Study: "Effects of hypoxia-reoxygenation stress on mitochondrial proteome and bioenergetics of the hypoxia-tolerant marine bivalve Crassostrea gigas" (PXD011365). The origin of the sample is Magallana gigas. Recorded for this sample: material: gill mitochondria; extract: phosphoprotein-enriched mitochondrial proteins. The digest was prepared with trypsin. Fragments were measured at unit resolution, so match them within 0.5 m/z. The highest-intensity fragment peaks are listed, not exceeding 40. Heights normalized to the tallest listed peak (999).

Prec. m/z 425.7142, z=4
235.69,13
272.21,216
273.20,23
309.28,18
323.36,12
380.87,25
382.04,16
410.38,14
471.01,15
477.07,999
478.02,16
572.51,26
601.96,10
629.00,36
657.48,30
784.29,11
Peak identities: y2 (272.21) | b7++ (380.87) | b13+++ (477.07) | b10++ (572.51) | b11++ (629.00) | b12++ (657.48)
Candidate: FGHGVFDFHVLGDPR
Assignment confidence: 99%
Theoretical neutral mass: 1698.8267 Da | Share of listed intensity explained: 90% | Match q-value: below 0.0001